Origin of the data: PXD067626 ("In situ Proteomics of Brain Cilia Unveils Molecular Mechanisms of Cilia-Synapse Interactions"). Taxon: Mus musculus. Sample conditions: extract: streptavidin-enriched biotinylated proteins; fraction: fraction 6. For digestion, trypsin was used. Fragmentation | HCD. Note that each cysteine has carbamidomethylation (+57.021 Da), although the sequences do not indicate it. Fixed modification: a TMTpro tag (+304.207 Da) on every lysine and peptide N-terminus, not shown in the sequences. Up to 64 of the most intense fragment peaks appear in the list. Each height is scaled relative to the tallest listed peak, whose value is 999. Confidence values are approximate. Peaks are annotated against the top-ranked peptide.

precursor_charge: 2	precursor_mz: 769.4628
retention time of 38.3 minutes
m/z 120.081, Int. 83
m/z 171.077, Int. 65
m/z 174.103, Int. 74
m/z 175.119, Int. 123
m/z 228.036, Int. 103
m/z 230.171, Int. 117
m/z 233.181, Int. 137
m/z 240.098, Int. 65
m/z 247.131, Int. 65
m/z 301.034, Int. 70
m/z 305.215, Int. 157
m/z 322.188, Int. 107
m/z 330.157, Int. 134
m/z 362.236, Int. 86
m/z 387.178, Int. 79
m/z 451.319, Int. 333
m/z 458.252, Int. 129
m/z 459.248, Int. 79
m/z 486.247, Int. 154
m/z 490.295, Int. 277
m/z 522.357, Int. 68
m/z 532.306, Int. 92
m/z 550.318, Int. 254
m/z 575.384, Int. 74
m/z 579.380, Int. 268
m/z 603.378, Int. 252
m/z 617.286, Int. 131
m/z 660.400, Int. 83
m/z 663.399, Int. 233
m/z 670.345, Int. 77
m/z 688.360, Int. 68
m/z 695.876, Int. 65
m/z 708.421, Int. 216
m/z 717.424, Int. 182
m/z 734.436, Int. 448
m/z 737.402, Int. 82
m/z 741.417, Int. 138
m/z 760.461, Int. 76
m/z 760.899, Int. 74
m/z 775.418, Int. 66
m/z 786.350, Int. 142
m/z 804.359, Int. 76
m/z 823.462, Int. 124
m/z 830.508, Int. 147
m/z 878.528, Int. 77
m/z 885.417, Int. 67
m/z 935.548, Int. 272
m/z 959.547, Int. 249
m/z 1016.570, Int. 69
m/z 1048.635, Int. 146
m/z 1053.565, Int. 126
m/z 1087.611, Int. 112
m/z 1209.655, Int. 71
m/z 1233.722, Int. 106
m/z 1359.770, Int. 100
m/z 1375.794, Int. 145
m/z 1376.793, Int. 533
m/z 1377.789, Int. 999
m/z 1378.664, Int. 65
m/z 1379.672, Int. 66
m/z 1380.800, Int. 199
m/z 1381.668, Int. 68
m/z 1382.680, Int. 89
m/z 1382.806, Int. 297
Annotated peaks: whole tag (305.215), b1 (362.236), y1 (451.319), b2 (490.295), y2 (522.357), a3 (575.384), y3 (579.380), b3 (603.378), b4 (660.400), y4 (708.421), b5 (717.424), precursor-H2O++ (760.461), b6 (830.508), y6 (878.528), y7 (935.548), b7 (959.547), b8 (1016.570), y8 (1048.635), b9 (1087.611)
Best hit: GQLGGIEGAK (confidence 0.99)
Modified residues: only the fixed ones
Molecular formula: C55[13C]14H118N14[15N]4O20
Calculated mass: 1536.9121 Da
Share of listed intensity explained: 32%
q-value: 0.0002
Order taken from the database: none